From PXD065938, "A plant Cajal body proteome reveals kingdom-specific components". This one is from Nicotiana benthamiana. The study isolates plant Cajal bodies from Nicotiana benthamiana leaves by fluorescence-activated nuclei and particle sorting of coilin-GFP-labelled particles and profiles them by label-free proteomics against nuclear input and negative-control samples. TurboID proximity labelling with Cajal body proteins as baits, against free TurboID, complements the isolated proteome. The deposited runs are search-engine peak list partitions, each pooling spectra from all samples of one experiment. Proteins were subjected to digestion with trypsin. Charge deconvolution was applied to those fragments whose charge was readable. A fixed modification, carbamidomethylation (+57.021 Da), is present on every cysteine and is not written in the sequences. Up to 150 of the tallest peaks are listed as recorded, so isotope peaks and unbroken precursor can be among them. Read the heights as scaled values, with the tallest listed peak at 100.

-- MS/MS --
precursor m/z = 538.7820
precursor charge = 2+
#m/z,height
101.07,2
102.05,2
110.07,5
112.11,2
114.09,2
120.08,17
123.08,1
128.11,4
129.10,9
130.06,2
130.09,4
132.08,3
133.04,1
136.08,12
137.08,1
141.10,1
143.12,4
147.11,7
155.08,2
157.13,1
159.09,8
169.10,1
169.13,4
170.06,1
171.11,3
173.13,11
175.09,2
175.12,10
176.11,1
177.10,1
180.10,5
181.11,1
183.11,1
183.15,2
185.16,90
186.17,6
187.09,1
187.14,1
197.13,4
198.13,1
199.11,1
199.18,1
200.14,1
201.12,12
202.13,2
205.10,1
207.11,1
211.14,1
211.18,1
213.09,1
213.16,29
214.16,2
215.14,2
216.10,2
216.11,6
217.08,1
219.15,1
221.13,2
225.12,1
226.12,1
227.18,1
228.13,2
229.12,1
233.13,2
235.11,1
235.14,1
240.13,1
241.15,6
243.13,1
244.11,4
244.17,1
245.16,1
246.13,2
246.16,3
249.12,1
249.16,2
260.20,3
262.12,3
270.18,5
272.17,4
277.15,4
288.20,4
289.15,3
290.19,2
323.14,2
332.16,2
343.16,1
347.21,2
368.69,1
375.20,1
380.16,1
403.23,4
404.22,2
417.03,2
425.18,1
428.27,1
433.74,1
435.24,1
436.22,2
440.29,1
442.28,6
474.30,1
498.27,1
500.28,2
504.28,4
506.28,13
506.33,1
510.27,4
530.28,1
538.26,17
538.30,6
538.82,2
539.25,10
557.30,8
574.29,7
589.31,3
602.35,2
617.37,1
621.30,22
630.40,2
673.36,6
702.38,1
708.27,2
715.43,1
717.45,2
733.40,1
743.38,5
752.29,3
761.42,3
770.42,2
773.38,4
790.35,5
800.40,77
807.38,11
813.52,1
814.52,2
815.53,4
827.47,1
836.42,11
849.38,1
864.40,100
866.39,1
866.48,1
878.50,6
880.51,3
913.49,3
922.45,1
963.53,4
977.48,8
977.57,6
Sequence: VIGWDAM[+15.9949]IR
Confidence in the match: very strong
Modified residues: oxidation on M7 | Precursor mass error: +0.9 ppm | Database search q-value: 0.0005 | Residues the ladder does not order: none
Peak identities: y(7) = 864.40 | a(2) = 185.16 | y(7)-CH4SO = 800.40 | b(2) = 213.16 | y(5) = 621.30 | y(4) = 506.28 | y(6) = 807.38 | y(1) = 175.12 | W immonium = 159.09 | y(5)-CH4SO = 557.30 | y(8) = 977.48 | a(2) iso1 = 186.17 | int. GW-CO = 216.11 | y(4)-CH4SO = 442.28 | b(3) = 270.18 | y(6)-NH3 = 790.35 | y(6)-CH4SO = 743.38 | y(2) = 288.20 | int. GW = 244.11 | int. IG-CO = 143.12 | int. IG = 171.11 | y(8)-CH4SO = 913.49 | int. AM[+15.9949]I = 332.16 | b(2) iso1 = 214.16 | y(3) = 435.24